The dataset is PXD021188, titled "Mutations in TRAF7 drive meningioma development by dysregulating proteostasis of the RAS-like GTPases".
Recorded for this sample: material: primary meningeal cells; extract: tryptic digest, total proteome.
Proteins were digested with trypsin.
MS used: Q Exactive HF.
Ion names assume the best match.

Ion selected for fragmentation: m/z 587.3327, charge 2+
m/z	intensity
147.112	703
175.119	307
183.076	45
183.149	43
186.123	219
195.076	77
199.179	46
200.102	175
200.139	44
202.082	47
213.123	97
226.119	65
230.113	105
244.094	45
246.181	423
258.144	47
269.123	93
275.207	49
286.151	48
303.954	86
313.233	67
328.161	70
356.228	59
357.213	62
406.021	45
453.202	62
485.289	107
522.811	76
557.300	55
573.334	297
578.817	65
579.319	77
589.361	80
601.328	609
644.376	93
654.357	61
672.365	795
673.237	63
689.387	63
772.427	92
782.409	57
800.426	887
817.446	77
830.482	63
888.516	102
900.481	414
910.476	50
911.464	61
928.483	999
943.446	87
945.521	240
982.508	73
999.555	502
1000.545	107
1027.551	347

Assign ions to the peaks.
147.112	y1
200.102	int. AQ
246.181	y2
269.123	b2-17
286.151	b2
328.161	int. AQQ
356.228	y3-18
357.213	y3-17
522.811	y9^2
573.334	y5
578.817	precursor-17^2
579.319	precursor-17^2 13C
601.328	b5
644.376	a6
654.357	b6-18
672.365	b6
772.427	a7
782.409	b7-18
800.426	b7
888.516	y8
910.476	b8-18
911.464	b8-17
928.483	b8
999.555	a9
1027.551	b9

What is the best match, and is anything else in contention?
ERTTIAQQVK - very strong

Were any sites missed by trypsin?
After R2; 1 in total.

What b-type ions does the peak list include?
b2, b5, b6, b7, b8 and b9.

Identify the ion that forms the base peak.
The peak at m/z 928.483 is the ion b8, which here means the first 8 residues (ERTTIAQQ), charge 1+.

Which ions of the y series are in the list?
y1, y2, y5, y8 and y9.